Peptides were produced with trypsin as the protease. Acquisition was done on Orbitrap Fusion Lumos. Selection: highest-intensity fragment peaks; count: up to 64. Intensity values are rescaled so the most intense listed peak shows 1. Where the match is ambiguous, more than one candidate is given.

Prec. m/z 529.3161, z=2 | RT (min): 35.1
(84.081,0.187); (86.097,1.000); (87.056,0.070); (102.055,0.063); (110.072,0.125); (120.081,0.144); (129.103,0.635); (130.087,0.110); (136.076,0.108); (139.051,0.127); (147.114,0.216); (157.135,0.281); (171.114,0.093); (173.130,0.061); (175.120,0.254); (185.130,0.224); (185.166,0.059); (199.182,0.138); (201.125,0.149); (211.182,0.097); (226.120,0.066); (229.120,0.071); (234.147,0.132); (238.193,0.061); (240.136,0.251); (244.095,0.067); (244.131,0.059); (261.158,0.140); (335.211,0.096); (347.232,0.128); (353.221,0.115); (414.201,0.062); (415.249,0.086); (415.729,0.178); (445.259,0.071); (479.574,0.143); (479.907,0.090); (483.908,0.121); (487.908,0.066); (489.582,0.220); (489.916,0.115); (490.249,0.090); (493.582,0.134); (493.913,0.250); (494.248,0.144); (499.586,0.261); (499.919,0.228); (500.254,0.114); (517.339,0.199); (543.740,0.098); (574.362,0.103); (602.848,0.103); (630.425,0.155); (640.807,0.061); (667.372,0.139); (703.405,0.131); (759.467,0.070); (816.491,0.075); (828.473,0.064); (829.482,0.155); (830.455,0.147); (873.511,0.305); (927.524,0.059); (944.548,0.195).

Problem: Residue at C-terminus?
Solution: Lysine (K).

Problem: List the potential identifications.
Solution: IANELGIISK
How sure: near certain

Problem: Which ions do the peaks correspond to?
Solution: {"86.097": "immonium L/I", "129.103": "y1-H2O", "873.511": "y8", "157.135": "a2", "185.130": "b2", "147.114": "y1", "517.339": "y5", "944.548": "y9", "84.081": "immonium K-NH3", "630.425": "y6", "234.147": "y2", "347.232": "y3", "130.087": "y1-NH3", "759.467": "y7", "87.056": "immonium N", "102.055": "immonium E", "414.201": "int. NELG", "927.524": "y9-NH3"}

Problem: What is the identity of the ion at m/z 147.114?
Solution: Peak m/z 147.114 -> y1: the last residue (K), charge 1+.

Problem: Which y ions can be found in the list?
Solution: y1, y2, y3, y5, y6, y7, y8 and y9.

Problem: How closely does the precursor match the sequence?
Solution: A theoretical m/z of 529.3162 puts the error at -0.2 ppm.